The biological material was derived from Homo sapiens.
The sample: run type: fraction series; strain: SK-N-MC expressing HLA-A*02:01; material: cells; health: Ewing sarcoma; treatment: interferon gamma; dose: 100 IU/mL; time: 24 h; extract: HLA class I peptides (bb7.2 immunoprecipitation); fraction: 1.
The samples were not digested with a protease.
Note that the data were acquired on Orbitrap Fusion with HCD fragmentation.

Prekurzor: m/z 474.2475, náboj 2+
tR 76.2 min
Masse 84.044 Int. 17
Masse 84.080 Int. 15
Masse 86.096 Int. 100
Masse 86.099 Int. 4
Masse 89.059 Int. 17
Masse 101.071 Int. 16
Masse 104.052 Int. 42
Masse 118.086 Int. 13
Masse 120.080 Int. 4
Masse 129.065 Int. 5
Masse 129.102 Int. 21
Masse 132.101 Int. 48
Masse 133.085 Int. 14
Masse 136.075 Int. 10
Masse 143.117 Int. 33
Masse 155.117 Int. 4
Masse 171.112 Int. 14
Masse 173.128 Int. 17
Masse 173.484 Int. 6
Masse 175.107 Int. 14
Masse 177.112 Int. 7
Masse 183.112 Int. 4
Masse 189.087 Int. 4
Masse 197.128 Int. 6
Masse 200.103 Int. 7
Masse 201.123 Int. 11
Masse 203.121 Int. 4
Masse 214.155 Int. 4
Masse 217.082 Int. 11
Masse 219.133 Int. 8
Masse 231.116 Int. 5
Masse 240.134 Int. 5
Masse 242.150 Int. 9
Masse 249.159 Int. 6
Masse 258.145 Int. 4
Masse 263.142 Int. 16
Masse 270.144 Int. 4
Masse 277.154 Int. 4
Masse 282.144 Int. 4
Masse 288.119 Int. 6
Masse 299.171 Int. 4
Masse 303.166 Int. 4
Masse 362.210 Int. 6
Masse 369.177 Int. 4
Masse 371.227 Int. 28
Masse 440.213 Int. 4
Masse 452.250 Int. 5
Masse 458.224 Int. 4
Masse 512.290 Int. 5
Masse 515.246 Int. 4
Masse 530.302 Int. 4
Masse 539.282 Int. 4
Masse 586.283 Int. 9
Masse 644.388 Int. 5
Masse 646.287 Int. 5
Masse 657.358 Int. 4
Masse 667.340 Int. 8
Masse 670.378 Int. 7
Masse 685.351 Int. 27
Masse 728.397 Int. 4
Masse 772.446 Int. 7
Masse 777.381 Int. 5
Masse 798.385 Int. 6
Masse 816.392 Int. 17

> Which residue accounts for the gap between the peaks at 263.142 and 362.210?
It works out to 99.068, which fits valine (V) (residue mass 99.068).

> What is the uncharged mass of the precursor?
With 1.00728 as the proton mass, (m/z − 1.00728) × 2 = 946.480 Da.

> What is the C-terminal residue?
Leucine or isoleucine (L/I)

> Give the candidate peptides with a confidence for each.
GLSEAQVML
Probability correct: 0.99
Not ruled out: none in contention

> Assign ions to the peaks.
[(86.10, "L/I immonium"), (132.10, "y1"), (104.05, "M immonium"), (143.12, "a2"), (685.35, "b7"), (84.04, "E-H2O immonium"), (816.39, "b8"), (173.13, "int(LS-CO)"), (101.07, "Q immonium"), (263.14, "y2"), (171.11, "b2"), (217.08, "int(SE)"), (201.12, "int(LS)"), (586.28, "b6"), (667.34, "b7-H2O"), (200.10, "int(AQ)"), (288.12, "int(SEA)"), (362.21, "y3"), (798.39, "b8-H2O"), (240.13, "b3-H2O"), (777.38, "y7"), (231.12, "int(VM)"), (203.12, "int(VM-CO)"), (189.09, "int(SE-CO)"), (458.22, "b5"), (258.15, "b3"), (299.17, "int(AQV)"), (183.11, "int(LS-H2O)"), (440.21, "b5-H2O"), (369.18, "b4-H2O"), (657.36, "a7")]

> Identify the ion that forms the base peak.
m/z 86.096 is assigned as L/I immonium, that is, the immonium ion of leucine or isoleucine.

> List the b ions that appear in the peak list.
b2, b3, b5, b6, b7 and b8.